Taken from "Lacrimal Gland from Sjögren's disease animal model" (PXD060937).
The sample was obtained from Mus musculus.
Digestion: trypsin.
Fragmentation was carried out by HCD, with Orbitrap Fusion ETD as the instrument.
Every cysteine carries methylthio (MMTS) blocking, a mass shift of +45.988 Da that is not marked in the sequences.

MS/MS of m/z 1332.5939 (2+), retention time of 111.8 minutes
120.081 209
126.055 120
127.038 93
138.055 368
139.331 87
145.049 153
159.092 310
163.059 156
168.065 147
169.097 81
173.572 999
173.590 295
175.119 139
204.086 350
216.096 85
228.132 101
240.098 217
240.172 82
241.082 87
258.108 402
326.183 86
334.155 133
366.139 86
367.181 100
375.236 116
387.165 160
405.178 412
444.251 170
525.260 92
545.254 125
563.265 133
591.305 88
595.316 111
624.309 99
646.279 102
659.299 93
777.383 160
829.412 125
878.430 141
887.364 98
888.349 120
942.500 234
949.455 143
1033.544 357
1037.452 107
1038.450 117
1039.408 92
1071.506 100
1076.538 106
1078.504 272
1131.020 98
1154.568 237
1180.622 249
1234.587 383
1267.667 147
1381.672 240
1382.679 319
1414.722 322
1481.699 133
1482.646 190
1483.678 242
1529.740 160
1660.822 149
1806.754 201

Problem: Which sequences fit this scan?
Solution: EQFWPAVCEFFGVEATGEESSIR (very high)

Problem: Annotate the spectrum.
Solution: imm F = 120.081, imm W = 159.092, y(1)+ = 175.119, b(2)-H2O+ = 240.098, b(2)-NH3+ = 241.082, b(2)+ = 258.108, y(3)+ = 375.236, b(3)-H2O+ = 387.165, b(3)+ = 405.178, y(4)-H2O+ = 444.251, y(5)+ = 591.305, y(7)+ = 777.383, y(8)+ = 878.430, y(9)+ = 949.455, y(19)++ = 1037.452, y(10)+ = 1078.504, y(12)+ = 1234.587, y(13)+ = 1381.672, y(13)+ M+1 = 1382.679, y(16)+ = 1806.754

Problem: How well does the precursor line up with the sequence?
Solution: Theoretical m/z = 1332.5909, thus error = +2.3 ppm.

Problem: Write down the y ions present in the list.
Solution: y1, y3, y5, y7, y8, y9, y10, y12, y13, y16 and y19.